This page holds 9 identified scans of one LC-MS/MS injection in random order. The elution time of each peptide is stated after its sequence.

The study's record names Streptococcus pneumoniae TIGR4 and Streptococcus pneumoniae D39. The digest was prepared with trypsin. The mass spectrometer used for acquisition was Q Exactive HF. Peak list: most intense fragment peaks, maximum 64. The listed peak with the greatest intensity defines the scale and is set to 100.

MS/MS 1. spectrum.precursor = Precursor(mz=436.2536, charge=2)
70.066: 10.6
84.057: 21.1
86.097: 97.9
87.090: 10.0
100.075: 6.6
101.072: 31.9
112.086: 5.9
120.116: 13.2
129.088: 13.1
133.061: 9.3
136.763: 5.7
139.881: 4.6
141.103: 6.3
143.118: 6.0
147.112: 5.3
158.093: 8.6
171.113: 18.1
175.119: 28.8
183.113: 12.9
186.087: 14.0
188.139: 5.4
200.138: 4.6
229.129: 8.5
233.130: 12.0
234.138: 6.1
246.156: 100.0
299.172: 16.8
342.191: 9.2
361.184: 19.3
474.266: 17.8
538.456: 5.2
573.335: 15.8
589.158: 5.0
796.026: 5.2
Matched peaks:
175.119	y1 +R
246.156	y2 +A
361.184	y3 +D
474.266	y4 +L
573.335	y5 +V
171.113	b2 +LG
299.172	b3 +Q
158.093	y1-NH3
229.129	y2-NH3
143.118	a2
186.087	int GQ
86.097	imm L/I
101.072	imm Q
112.086	imm R-NH3
Assignment: LGQVLDAR, confident
Recorded at 46.7 min

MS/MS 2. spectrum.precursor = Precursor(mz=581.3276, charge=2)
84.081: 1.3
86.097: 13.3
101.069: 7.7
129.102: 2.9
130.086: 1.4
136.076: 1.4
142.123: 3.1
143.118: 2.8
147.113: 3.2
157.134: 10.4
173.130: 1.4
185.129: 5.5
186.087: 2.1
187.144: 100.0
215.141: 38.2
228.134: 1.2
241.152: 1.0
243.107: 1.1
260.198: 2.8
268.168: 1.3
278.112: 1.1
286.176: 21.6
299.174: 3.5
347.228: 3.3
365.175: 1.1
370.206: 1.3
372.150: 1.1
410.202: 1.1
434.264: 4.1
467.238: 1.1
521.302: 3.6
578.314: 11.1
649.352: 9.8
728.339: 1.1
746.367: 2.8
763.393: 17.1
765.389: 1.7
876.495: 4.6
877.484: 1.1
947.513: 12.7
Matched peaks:
147.113	y1 +K
260.198	y2 +L
347.228	y3 +S
434.264	y4 +S
521.302	y5 +S
578.314	y6 +G
649.352	y7 +A
763.393	y8 +N
876.495	y9 +I
947.513	y10 +A
215.141	b2 +TI
286.176	b3 +A
129.102	y1-H2O
130.086	y1-NH3
746.367	y8-NH3
268.168	b3-H2O
187.144	a2
157.134	int IA-CO
185.129	int IA
186.087	int NA
228.134	int IN
243.107	int NAG
299.174	int AIN
370.206	int AINA
84.081	imm K-NH3
86.097	imm L/I
Assignment: TIAINAGSSSLK, confident
Recorded at 52.9 min

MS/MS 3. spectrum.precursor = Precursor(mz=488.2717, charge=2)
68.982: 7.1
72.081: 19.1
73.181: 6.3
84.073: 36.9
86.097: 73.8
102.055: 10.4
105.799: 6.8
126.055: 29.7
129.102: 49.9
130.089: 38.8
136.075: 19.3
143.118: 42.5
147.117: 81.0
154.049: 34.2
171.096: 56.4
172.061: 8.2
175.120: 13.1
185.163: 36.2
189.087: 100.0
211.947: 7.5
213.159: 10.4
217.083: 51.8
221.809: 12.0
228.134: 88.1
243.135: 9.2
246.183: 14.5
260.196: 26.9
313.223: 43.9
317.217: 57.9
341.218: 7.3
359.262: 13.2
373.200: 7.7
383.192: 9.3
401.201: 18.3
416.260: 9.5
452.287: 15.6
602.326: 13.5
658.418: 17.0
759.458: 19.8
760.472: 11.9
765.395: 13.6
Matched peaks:
246.183	y2 +VK
658.418	y6
759.458	y7 +T
217.083	b2 +SE
129.102	y1-H2O
130.089	y1-NH3
189.087	a2
72.081	imm V
86.097	imm L/I
102.055	imm E
Assignment: SETGLELVK, confident
Recorded at 54.3 min

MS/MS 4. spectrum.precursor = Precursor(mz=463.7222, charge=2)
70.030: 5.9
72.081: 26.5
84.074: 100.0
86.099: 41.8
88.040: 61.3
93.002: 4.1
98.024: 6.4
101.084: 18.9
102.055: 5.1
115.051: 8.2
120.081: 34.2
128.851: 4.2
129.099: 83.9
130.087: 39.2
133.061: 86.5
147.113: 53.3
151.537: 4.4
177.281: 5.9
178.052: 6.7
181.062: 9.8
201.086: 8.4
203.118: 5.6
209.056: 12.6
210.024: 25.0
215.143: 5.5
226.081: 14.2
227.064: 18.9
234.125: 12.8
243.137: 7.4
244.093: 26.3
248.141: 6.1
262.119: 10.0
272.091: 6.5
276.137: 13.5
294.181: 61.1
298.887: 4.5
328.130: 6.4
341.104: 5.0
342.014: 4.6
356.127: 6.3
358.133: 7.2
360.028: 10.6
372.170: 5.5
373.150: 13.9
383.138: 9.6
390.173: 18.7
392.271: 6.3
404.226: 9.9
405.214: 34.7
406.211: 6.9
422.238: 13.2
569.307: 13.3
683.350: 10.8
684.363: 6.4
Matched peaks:
147.113	y1 +K
294.181	y2 +F
422.238	y3 +Q
569.307	y4 +F
683.350	y5 +N
406.211	y6(2+) +Q
244.093	b2 +DQ
358.133	b3 +N
130.087	y1-NH3
404.226	y3-H2O
405.214	y3-NH3
226.081	b2-H2O
227.064	b2-NH3
341.104	b3-NH3
88.040	a1
390.173	int QNF
120.081	imm F
Assignment: DQNFQFK, confident
Recorded at 21.1 min

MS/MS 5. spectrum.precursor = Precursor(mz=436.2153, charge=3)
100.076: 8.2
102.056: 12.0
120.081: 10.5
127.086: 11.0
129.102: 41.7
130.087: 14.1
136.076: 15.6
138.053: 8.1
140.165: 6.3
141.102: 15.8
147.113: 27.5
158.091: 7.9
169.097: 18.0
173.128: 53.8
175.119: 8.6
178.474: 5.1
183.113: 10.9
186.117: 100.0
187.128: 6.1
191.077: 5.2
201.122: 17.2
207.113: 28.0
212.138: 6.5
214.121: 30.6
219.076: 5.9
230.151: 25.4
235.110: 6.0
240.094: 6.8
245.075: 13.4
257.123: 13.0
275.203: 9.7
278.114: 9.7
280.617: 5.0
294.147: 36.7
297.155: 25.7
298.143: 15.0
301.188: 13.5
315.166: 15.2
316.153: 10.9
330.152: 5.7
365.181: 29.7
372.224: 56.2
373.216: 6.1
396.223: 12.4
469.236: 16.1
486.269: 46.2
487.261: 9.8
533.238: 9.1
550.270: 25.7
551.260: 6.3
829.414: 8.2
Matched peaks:
147.113	y1 +K
294.147	y2 +M[+15.9949]
365.181	y3 +A
550.270	y5 +NA
214.121	b2 +NV
315.166	b3 +T
129.102	y1-H2O
130.087	y1-NH3
230.151	y2-CH4SO
301.188	y3-CH4SO
372.224	y4-CH4SO
486.269	y5-CH4SO
533.238	y5-NH3
297.155	b3-H2O
298.143	b3-NH3
396.223	b4-H2O
257.123	int NAA
316.153	int TVD
102.056	imm E
Assignment: NVTVDEVNAAM[+15.9949]K, confident
Recorded at 46.2 min

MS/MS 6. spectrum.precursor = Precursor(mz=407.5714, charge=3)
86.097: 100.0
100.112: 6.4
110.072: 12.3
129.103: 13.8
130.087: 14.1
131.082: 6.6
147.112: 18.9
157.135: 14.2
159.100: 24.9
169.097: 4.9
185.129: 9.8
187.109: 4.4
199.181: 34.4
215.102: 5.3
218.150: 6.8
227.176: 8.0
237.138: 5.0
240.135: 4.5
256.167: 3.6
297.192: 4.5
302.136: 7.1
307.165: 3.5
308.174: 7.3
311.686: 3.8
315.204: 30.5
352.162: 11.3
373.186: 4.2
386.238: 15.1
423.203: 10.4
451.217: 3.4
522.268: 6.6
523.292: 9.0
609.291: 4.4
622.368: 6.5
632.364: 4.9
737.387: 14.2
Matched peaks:
147.112	y1 +K
218.150	y2 +A
315.204	y3 +P
386.238	y4 +A
523.292	y5 +H
622.368	y6 +V
311.686	y6(2+)
737.387	y7 +D
227.176	b2 +LL
129.103	y1-H2O
130.087	y1-NH3
297.192	y3-H2O
199.181	a2
157.135	int LA-CO
169.097	int AP
185.129	int LA
187.109	int SV
215.102	int VD
240.135	int APA
302.136	int SVD
352.162	int DVH
86.097	imm L/I
110.072	imm H
Assignment: LLASVDVHAPAK, confident
Recorded at 24.4 min

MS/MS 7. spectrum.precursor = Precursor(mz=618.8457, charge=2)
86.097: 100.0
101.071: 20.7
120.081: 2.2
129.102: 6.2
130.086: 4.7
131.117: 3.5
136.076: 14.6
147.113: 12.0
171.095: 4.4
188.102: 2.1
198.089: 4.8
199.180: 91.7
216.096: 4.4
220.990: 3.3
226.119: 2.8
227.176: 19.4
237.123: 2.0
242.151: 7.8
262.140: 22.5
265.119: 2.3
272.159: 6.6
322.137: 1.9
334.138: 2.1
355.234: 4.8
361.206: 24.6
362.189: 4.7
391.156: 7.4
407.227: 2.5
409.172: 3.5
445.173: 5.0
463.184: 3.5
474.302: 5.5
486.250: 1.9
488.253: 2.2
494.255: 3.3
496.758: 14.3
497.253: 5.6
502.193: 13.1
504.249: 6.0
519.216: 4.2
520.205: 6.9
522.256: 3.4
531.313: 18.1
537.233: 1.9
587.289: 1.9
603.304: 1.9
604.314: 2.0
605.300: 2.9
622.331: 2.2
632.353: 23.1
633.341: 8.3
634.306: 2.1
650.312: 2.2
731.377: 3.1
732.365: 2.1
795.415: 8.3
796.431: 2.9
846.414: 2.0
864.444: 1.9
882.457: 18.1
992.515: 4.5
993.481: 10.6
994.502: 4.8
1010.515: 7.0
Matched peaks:
147.113	y1 +K
262.140	y2 +D
361.206	y3 +V
531.313	y5 +GI
882.457	y8 +SYT
1010.515	y9 +Q
227.176	b2 +II
355.234	b3 +Q
129.102	y1-H2O
130.086	y1-NH3
864.444	y8-H2O
993.481	y9-NH3
496.758	y9-H2O(2+)
497.253	y9-NH3(2+)
199.180	a2
188.102	int QS-CO
198.089	int QS-H2O
216.096	int QS
237.123	int YT-CO
242.151	int IQ
265.119	int YT
272.159	int TGI
322.137	int YTG
409.172	int SYTG
86.097	imm L/I
101.071	imm Q
136.076	imm Y
Assignment: IIQSYTGIVDK, confident
Recorded at 57.6 min

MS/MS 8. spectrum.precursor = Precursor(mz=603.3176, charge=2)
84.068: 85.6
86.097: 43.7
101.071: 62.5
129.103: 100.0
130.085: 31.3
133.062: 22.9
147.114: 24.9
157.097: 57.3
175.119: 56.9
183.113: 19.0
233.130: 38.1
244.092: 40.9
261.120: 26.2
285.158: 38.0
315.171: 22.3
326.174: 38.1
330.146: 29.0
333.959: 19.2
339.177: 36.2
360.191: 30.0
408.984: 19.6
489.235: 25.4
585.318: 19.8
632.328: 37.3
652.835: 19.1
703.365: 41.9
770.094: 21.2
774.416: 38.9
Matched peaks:
147.114	y1 +K
632.328	y6
703.365	y7 +A
774.416	y8 +A
157.097	b2 +GV
285.158	b3 +Q
130.085	y1-NH3
129.103	a2
101.071	imm Q
Assignment: GVQFAANGSQVK, confident
Recorded at 18.4 min

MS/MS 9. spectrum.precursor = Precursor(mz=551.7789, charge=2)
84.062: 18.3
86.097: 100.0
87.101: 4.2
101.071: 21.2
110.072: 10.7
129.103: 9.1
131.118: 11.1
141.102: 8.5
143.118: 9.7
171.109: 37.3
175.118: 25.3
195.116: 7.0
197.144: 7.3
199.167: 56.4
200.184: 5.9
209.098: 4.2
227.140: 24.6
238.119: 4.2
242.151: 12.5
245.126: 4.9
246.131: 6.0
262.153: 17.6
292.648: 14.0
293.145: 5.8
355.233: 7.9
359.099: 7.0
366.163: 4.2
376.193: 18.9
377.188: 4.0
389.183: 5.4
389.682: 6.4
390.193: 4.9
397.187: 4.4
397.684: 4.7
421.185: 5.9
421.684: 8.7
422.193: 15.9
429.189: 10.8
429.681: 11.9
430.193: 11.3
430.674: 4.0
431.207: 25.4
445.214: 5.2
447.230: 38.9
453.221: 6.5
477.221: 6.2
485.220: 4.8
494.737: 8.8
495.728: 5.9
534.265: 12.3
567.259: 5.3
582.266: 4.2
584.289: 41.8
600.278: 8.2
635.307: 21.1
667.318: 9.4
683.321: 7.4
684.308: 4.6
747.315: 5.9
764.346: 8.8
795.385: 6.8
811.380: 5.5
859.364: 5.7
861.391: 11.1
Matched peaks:
175.118	y1 +R
534.265	y5
635.307	y6 +T
764.346	y7 +E
861.391	y8 +P
431.207	y8(2+)
171.109	b2 +VA
242.151	b3 +A
747.315	y7-NH3
422.193	y8-H2O(2+)
143.118	a2
Assignment: VAAPETGSTNR, confident
Recorded at 13.1 min